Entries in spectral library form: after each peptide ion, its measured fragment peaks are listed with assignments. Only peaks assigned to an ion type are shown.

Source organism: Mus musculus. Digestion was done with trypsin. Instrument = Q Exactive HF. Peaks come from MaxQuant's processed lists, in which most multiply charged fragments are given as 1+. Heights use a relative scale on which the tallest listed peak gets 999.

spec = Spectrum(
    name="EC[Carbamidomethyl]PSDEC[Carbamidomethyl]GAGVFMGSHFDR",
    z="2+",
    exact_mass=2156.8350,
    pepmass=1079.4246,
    msms=[
    (102.056, 25, "a1"),
    (110.072, 18, "immonium H"),
    (129.066, 278, "internal-GA"),
    (129.103, 20, "internal-GV-CO"),
    (133.043, 16, "immonium C(cam)"),
    (157.098, 30, "internal-GV"),
    (175.119, 386, "y1"),
    (185.093, 103, "internal-PS"),
    (262.086, 52, "a2"),
    (272.070, 108, "b2-H2O"),
    (282.109, 237, "internal-PSD-H2O"),
    (290.081, 419, "b2"),
    (290.147, 141, "y2"),
    (300.120, 383, "internal-PSD"),
    (429.163, 365, "internal-PSDE"),
    (437.216, 214, "y3"),
    (456.156, 30, "b4-H2O"),
    (571.183, 97, "b5-H2O"),
    (574.276, 183, "y4"),
    (589.194, 135, "b5"),
    (646.215, 36, "internal-PSDEC[Carbamidomethyl]G"),
    (661.307, 166, "y5"),
    (700.226, 83, "b6-H2O"),
    (718.329, 501, "y6"),
    (849.369, 292, "y7"),
    (996.439, 817, "y8"),
    (1095.505, 114, "y9"),
    (1152.528, 508, "y10"),
    (1223.566, 123, "y11"),
    (1280.589, 299, "y12"),
    (1440.619, 275, "y13"),
    (1569.658, 107, "y14"),
    (1868.774, 999, "y17"),
    (2157.849, 45, "precursor")
]
)
Match confidence: confident

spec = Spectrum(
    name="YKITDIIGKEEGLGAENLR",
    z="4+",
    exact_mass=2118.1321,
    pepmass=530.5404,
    msms=[
    (102.056, 103, "immonium E"),
    (136.076, 461, "immonium Y"),
    (175.119, 512, "y1"),
    (274.156, 65, "b2-H2O"),
    (288.203, 236, "y2"),
    (292.166, 233, "b2"),
    (402.247, 668, "y3"),
    (405.251, 105, "b3"),
    (513.280, 117, "y4-H2O"),
    (602.327, 410, "y5"),
    (621.326, 412, "b5"),
    (636.831, 103, "y12 2+"),
    (659.349, 999, "y6"),
    (734.410, 162, "b6"),
    (829.453, 67, "y8")
]
)
Match confidence: confident

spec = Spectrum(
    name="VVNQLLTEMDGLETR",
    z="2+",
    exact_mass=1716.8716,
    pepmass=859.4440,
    msms=[
    (171.150, 217, "a2"),
    (175.119, 222, "y1"),
    (199.145, 164, "b2"),
    (276.167, 123, "y2"),
    (313.187, 118, "b3"),
    (405.211, 561, "y3"),
    (441.247, 99, "b4"),
    (518.296, 46, "y4"),
    (554.334, 79, "b5"),
    (575.316, 474, "y5"),
    (690.342, 76, "y6"),
    (821.382, 288, "y7"),
    (950.427, 324, "y8"),
    (1051.475, 999, "y9"),
    (1146.546, 49, "y10-H2O"),
    (1164.557, 763, "y10"),
    (1277.642, 357, "y11"),
    (1519.752, 46, "y13")
]
)
Match confidence: confident